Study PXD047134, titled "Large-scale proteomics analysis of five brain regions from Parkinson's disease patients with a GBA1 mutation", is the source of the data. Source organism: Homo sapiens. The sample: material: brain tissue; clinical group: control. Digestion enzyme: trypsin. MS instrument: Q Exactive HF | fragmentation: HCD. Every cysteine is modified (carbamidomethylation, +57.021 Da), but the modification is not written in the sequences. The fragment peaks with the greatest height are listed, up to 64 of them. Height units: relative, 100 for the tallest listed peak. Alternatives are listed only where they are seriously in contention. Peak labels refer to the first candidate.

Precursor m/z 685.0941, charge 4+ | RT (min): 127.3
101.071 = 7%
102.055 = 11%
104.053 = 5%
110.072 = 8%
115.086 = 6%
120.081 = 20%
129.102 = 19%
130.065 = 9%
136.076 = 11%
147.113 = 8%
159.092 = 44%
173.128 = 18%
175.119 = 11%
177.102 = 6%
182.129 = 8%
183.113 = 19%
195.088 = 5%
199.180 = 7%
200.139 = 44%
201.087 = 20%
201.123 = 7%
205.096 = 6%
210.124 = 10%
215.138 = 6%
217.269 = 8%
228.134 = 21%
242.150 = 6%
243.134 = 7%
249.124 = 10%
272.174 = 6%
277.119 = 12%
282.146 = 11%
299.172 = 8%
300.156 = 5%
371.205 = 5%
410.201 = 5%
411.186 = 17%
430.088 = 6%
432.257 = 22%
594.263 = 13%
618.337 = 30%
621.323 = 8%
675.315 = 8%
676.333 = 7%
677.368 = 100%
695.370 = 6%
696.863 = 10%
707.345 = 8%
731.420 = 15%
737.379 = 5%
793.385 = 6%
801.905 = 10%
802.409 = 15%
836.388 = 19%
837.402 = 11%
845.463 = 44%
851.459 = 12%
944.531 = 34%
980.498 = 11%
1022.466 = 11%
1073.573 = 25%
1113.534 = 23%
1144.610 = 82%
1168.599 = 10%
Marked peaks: 147.113 = y1, 371.205 = y3, 1113.534 = y10, 621.323 = y11²⁺, 801.905 = y14²⁺, 195.088 = b2, 594.263 = b6, 707.345 = b7, 836.388 = b8, 1022.466 = b9, 129.102 = y1-H2O, 177.102 = y3-H2O²⁺, 793.385 = y14-NH3²⁺, 101.071 = imm Q, 102.055 = imm E, 104.053 = imm M, 110.072 = imm H, 120.081 = imm F, 159.092 = imm W, 802.409 = y14²⁺ 13C
Potential peptides:
  GHQAAEIEWLGFR(+0.98)KPSQADMLHSK (80%)
Neutral mass: 2736.347 Da